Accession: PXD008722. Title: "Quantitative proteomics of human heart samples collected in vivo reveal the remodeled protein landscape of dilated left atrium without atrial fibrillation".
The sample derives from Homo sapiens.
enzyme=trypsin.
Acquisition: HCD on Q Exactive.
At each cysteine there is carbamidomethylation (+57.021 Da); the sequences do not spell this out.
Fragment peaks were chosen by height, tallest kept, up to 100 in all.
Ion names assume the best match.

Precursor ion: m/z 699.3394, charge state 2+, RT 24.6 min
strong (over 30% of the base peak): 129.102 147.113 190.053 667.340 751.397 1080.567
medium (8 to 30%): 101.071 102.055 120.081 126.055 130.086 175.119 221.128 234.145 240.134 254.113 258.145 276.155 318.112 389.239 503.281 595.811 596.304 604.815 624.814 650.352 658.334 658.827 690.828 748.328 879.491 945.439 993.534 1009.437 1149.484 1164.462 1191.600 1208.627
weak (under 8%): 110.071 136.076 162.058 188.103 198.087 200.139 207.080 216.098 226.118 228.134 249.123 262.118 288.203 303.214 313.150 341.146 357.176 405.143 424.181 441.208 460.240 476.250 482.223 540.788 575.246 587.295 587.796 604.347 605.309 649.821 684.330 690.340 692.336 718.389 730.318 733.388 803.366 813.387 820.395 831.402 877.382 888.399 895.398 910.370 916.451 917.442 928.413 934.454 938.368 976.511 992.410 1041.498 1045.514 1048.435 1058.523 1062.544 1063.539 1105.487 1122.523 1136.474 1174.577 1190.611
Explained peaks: Q immonium at 101.071; E immonium at 102.055; F immonium at 120.081; y1-H2O at 129.102; y1-NH3 at 130.086; y1 at 147.113; a1 at 162.058; int(QS-CO) at 188.103; b1 at 190.053; int(QS-H2O) at 198.087; int(NL-CO) at 200.139; int(QS) at 216.098; int(TF-CO) at 221.128; int(NL) at 228.134; int(TF) at 249.123; b2-CH4SO at 254.113; y2-H2O at 258.145; int(FN) at 262.118; y2 at 276.155; b2 at 318.112; b3-CH4SO at 341.146; int(NLE) at 357.176; y3 at 389.239; b3 at 405.143; int(TFNL) at 476.250; y4 at 503.281; y9++ at 540.788; y10-H2O++ at 595.811; y10-NH3++ at 596.304; y10++ at 604.815; y5 at 650.352; p-CH4SO++ at 667.340; b6-CH4SO at 684.330; p-H2O++ at 690.340; p-NH3++ at 690.828; b6-H2O at 730.318; y6-H2O at 733.388; b6 at 748.328; y6 at 751.397; b7-CH4SO at 831.402; b7-H2O at 877.382; y7 at 879.491; b7 at 895.398; b8-CH4SO at 945.439; y8-NH3 at 976.511; b8-NH3 at 992.410; y8 at 993.534; b8 at 1009.437; b9-CH4SO at 1058.523; y9-NH3 at 1063.539; y9 at 1080.567; b9-NH3 at 1105.487; b9 at 1122.523; y10-H2O at 1190.611; y10-NH3 at 1191.600; y10 at 1208.627
Interpretation: [+42.0106]-M[+15.9949]QSNKTFNLEK (confidence 99%)
PTMs: acetylation on the N-terminus and oxidation on M1
Elemental formula: C59H96N16O21S
Calculated monoisotopic mass: 1396.6657 Da
Bonds covered: 10 of 10